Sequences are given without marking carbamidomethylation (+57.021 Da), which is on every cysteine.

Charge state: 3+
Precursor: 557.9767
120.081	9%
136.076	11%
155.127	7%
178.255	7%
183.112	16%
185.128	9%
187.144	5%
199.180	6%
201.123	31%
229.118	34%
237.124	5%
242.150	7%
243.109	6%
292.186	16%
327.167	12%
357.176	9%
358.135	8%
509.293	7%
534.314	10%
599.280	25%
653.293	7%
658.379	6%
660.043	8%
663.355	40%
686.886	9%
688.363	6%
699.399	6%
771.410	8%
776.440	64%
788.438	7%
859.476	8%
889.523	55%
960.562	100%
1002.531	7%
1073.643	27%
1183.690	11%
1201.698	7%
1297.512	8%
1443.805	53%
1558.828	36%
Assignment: LDAGNQLALIEELHK[Label:13C(6)15N(2)]
Probability: 0.99
Mods: a heavy SILAC label on K15; Elemental formula: C67[13C]6H122N18[15N]2O24; Theoretical neutral mass: 1670.9083 Da; Precursor error: -0.0 ppm; Intensity explained: 81%; Neutral mass: 1670.908 Da; Stretches of unproven order: E12-L13
Fragment ions:
  960.562 y8
  776.440 y6
  889.523 y7
  1443.805 y13
  663.355 y5
  1558.828 y14
  229.118 b2
  201.123 a2
  1073.643 y9
  599.280 b6
  292.186 y2
  1183.690 y10-H2O
  534.314 y4
  686.886 y12 2+
  185.128 int(LA)
  357.176 b4
  771.410 y14-NH3 2+
  358.135 int(DAGN)
  155.127 y1
  1201.698 y10
  242.150 int(QL)
  243.109 int(NQ)
  658.379 y11 2+

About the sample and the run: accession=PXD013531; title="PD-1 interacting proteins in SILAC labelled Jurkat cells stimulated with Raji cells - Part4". In terms of species, the sample is from Homo sapiens. The sample: strain: Jurkat T cells with heavy-labelled Raji B cells; material: PD-1-OST affinity-purified complexes from cell lysate; extract: Strep-Tactin affinity purification. Proteins were digested with trypsin. Acquisition was done on Orbitrap Fusion Lumos. Fragments with a clear isotope pattern were recalculated as singly charged ions.